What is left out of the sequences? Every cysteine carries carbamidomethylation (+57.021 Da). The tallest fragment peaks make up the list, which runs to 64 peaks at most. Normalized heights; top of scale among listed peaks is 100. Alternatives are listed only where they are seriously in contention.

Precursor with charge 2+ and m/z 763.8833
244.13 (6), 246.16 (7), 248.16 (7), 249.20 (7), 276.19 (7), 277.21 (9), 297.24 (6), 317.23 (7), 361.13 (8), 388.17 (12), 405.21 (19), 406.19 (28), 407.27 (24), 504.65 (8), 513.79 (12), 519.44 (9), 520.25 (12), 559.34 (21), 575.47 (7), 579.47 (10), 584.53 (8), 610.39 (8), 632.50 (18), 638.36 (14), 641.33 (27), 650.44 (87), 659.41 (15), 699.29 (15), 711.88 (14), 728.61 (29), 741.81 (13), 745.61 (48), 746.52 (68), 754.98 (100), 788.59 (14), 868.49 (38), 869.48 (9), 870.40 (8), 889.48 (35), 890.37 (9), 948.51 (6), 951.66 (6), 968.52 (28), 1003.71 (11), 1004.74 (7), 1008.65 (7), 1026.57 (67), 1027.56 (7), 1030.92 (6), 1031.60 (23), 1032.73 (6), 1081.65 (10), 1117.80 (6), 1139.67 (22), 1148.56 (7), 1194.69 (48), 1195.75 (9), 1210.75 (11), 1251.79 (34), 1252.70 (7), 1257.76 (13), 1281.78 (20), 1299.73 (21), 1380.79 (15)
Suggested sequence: NICLHTNDIEAVK (99%)
Modified residues: only the fixed ones | Theoretical neutral mass: 1525.7559 Da | Precursor mass error: -2.5 ppm | Bonds covered: 10 of 12 | From protein: Glyoxalase-like domain-containing protein (NWMN_2164, A0A0H3K9Z4) | Precursor neutral mass: 1525.752 Da | Order not fixed by the main ion series: N1-I2, N7-D8
What each peak is: {"754.98": "precursor-H2O++", "650.44": "y11++", "1026.57": "y9", "889.48": "y8", "968.52": "b8", "1139.67": "y10", "1299.73": "y11", "559.34": "y5", "1281.78": "b11 or y11-H2O", "1380.79": "b12", "788.59": "y7", "638.36": "b5", "513.79": "y9++", "388.17": "b3", "1210.75": "b10", "1081.65": "b9", "890.37": "y8 iso1", "610.39": "a5", "246.16": "y2", "1027.56": "y9 iso1", "1008.65": "y9-H2O", "317.23": "y3"}

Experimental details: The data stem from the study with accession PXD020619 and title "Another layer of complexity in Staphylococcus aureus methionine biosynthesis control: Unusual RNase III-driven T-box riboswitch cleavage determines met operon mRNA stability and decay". The sample analysed here came from Staphylococcus aureus subsp. aureus str. Newman. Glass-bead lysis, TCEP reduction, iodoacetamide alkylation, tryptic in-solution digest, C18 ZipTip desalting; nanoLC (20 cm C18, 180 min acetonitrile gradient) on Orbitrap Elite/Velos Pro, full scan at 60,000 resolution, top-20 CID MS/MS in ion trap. Protein cleavage by trypsin. Fragment masses are of low resolution, good to about 0.5 m/z.